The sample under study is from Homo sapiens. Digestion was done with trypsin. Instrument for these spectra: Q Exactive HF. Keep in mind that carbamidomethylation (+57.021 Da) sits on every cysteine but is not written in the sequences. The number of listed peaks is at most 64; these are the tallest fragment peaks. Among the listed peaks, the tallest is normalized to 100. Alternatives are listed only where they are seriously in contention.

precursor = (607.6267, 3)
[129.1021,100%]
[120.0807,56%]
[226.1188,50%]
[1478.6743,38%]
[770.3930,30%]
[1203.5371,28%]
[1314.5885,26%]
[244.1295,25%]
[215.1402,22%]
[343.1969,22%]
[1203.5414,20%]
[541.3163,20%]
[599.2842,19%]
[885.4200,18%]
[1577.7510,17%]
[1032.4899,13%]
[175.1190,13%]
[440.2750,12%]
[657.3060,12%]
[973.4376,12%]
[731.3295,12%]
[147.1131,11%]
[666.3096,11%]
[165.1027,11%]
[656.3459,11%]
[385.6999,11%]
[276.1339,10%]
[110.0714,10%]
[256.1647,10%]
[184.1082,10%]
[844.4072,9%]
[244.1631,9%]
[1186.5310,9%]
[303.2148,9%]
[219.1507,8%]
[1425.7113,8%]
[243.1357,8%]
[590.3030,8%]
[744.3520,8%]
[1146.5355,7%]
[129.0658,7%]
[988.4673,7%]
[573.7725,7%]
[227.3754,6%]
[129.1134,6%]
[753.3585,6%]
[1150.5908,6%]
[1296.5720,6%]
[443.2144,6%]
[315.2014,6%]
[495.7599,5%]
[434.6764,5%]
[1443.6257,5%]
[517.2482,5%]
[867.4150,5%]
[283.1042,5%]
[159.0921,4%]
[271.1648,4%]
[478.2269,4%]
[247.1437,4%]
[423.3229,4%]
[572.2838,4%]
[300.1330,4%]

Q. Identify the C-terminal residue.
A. K, lysine.

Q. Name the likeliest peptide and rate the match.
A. DKVFQGNFDNDTHRK
Probability correct: 99%
Alternative assignments: nothing close

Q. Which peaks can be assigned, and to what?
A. 110.0714 immonium H, 120.0807 immonium F, 129.1021 y1-H2O, 129.1134 immonium R, 147.1131 y1, 219.1507 internal VF-CO, 226.1188 b2-H2O, 244.1295 b2, 247.1437 internal VF, 271.1648 y4++, 276.1339 internal FQ, 300.1330 internal QGN, 303.2148 y2, 315.2014 a3, 343.1969 b3, 385.6999 y6++, 440.2750 y3, 443.2144 y7++, 541.3163 y4, 573.7725 y9++, 656.3459 y5, 657.3060 y11-H2O++, 666.3096 y11++, 731.3295 y12-NH3++, 753.3585 y6-NH3, 770.3930 y6, 867.4150 y7-H2O, 885.4200 y7, 1032.4899 y8, 1146.5355 y9, 1186.5310 y10-NH3, 1203.5414 y10, 1314.5885 y11-NH3, 1478.6743 y12, 1577.7510 y13

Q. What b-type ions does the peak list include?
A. b2 and b3.

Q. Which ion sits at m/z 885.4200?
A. Identity of m/z 885.4200: y7 - the last 7 residues (DNDTHRK), charge 1+.

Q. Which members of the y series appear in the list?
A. y1, y2, y3, y4, y5, y6, y7, y8, y9, y10, y11, y12 and y13.